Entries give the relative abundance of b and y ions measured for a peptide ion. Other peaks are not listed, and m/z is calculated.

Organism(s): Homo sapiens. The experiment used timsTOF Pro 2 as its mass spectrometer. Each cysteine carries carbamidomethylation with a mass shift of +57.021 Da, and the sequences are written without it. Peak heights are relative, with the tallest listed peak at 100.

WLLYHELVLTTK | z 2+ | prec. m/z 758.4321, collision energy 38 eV
BEGIN PEAKS
[300.171, 48] = b2
[413.255, 65] = b3
[561.361, 100] = y5
[713.377, 23] = b5
[803.487, 54] = y7
[842.420, 98] = b6
[1103.609, 25] = y9
[1329.778, 81] = y11
END PEAKS

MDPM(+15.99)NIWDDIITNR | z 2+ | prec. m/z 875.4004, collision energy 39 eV
BEGIN PEAKS
[247.075, 65] = b2
[390.210, 53] = y3
[491.163, 55] = b4
[503.294, 72] = y4
[605.206, 100] = b5
[616.378, 31] = y5
[718.290, 91] = b6
[731.405, 19] = y6
[846.432, 60] = y7
[904.369, 31] = b7
[1032.511, 55] = y8
[1145.595, 49] = y9
[1259.638, 37] = y10
END PEAKS

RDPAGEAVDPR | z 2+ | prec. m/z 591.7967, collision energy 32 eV
BEGIN PEAKS
[272.135, 14] = b2
[272.172, 100] = y2
[497.247, 18] = b5
[557.304, 5] = y5
[626.289, 25] = b6
[697.326, 10] = b7
[814.405, 16] = y8
[911.422, 71] = b9
[911.458, 11] = y9
[1026.485, 4] = y10
END PEAKS

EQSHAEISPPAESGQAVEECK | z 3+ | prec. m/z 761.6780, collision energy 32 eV
BEGIN PEAKS
[258.108, 12] = b2
[307.143, 14] = y2
[436.186, 6] = y3
[441.701, 12] = b8^2
[460.711, 16] = y8^2
[482.199, 5] = b4
[490.228, 20] = b9^2
[504.227, 10] = y9^2
[538.754, 14] = b10^2
[553.237, 13] = b5
[565.229, 16] = y4
[574.273, 12] = b11^2
[638.794, 23] = b12^2
[652.793, 5] = y12^2
[664.297, 13] = y5
[682.279, 5] = b6
[682.310, 17] = b13^2
[701.319, 100] = y13^2
[710.821, 13] = b14^2
[735.334, 16] = y6
[744.835, 9] = y14^2
[774.850, 10] = b15^2
[795.363, 11] = b7
[801.377, 11] = y15^2
[810.368, 12] = b16^2
[859.903, 9] = b17^2
[863.393, 15] = y7
[882.395, 40] = b8
[920.414, 17] = y8
[924.424, 6] = b18^2
[979.448, 11] = b9
[1007.446, 19] = y9
[1136.489, 5] = y10
[1147.538, 8] = b11
[1207.526, 5] = y11
[1304.579, 10] = y12
END PEAKS

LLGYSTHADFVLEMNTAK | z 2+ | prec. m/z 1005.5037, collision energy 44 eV
BEGIN PEAKS
[227.175, 27] = b2
[284.197, 57] = b3
[319.198, 45] = y3
[433.241, 100] = y4
[564.281, 49] = y5
[693.324, 37] = y6
[772.399, 61] = b7
[806.408, 13] = y7
[843.436, 31] = b8
[1375.667, 29] = y12
END PEAKS

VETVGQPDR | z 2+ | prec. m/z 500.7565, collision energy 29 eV
BEGIN PEAKS
[229.118, 33] = b2
[330.166, 46] = b3
[387.199, 57] = y3
[515.257, 27] = y4
[572.279, 100] = y5
[614.314, 30] = b6
[671.347, 95] = y6
[772.395, 82] = y7
[901.437, 35] = y8
END PEAKS

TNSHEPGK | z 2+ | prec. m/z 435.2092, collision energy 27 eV
BEGIN PEAKS
[216.098, 78] = b2
[301.187, 51] = y3
[303.130, 19] = b3
[430.230, 58] = y4
[440.189, 60] = b4
[567.289, 100] = y5
[569.231, 82] = b5
[654.321, 96] = y6
[723.306, 34] = b7
[768.363, 58] = y7
END PEAKS